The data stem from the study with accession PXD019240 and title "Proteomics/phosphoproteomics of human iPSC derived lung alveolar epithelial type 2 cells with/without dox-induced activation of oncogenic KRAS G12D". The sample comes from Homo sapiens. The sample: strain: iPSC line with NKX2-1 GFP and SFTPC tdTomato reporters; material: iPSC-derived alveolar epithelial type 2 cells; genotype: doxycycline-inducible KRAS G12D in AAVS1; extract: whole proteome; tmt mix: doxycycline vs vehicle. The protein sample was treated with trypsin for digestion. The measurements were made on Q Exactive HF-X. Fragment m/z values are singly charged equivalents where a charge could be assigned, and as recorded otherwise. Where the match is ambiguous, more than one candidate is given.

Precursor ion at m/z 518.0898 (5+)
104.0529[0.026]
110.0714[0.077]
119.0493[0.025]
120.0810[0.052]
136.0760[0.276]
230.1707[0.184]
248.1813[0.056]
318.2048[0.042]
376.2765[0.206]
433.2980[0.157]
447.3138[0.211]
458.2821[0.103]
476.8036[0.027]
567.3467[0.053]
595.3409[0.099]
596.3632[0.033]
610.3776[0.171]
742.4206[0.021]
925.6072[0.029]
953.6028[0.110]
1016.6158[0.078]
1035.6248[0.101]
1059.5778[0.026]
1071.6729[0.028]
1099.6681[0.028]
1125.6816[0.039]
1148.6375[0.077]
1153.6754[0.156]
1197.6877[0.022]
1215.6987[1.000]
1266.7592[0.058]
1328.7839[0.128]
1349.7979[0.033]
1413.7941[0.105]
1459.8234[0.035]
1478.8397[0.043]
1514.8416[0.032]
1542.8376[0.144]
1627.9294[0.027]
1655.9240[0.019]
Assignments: 376.2765 y1 +K[+229.1629]; 433.2980 y2 +G; 596.3632 y3 +Y; 1016.6158 b5; 1153.6754 b6 +H; 1266.7592 b7 +I; 1413.7941 b8 +M[+15.9949]; 1542.8376 b9 +E; 1655.9240 b10 +I; 1349.7979 b8-CH4SO; 1478.8397 b9-CH4SO; 1125.6816 a6; 1514.8416 a9; 1627.9294 a10; 104.0529 M immonium; 110.0714 H immonium; 120.0810 F immonium; 136.0760 Y immonium; 230.1707 intact tag
Ranked matches:
* [+229.1629]-NVTK[+229.1629]DHIM[+15.9949]EIFSTYGK[+229.1629] | near certain
Mods: a TMT 6/10/11-plex tag on the N-terminus, a TMT 6/10/11-plex tag on K4, oxidation on M8 and a TMT 6/10/11-plex tag on K16 | Chemical formula: C108[13C]12H191N24[15N]3O33S | Mass error: -0.2 ppm | Explained intensity: 42% | Bond coverage: 9 of 15 | From protein: RNA-binding protein with serine-rich domain 1 (RNPS1, Q15287) | Observed mass: 2585.413 Da | Residues the ladder does not order: N1-D5, F11-T13